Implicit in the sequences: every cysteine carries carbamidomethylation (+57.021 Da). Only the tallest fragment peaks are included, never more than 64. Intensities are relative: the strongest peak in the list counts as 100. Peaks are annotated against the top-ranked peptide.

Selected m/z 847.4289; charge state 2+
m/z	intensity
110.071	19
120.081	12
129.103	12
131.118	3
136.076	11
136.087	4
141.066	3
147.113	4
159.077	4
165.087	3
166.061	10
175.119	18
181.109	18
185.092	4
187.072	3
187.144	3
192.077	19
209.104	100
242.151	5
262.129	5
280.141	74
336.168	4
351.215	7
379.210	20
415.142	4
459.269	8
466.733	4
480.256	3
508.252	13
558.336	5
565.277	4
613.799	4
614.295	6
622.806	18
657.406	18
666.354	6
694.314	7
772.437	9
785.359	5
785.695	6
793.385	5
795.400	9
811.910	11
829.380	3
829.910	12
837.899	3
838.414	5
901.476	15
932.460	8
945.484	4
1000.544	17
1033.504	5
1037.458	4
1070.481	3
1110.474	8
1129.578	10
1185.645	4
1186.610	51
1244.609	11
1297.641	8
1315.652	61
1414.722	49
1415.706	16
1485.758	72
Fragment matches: 110.071 is immonium H, 159.077 is internal EG-CO, 175.119 is y1, 181.109 is a2, 187.072 is internal EG, 209.104 is b2, 262.129 is b3-H2O, 280.141 is b3, 351.215 is a4, 379.210 is b4, 459.269 is y4, 480.256 is a5, 508.252 is b5, 558.336 is y5, 565.277 is b6, 657.406 is y6, 694.314 is b7, 772.437 is y7, 793.385 is b8, 811.910 is y15^2+, 901.476 is y8, 1000.544 is y9, 1037.458 is b10, 1129.578 is y10, 1186.610 is y11, 1297.641 is y12-H2O, 1315.652 is y12, 1414.722 is y13, 1485.758 is y14
Best match: AHAVEGQ[+0.9840]VEDVVGNLR, probability 99%
Modified residues: deamidation on Q7
Monoisotopic mass: 1692.8431 Da
Error: +0.1 ppm
Matched intensity: 72%
Bond coverage: 13 of 15
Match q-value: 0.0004
Protein: Laminin subunit beta-3 (LAMB3, Q13751)
Residues: 973-988
Protein's organism: Homo sapiens
Observed mass: 1692.843 Da
Stretches of unproven order: G13-L15

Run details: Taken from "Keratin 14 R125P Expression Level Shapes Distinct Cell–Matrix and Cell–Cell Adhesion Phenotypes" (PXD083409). The sample was prepared from Homo sapiens. Recorded for this sample: material: integrin adhesion complexes from keratinocytes; time: 72 h culture; extract: DTBP-crosslinked integrin adhesion complex isolation, in-gel trypsin digestion. The peptides result from digestion with trypsin. Measured on Q Exactive HF.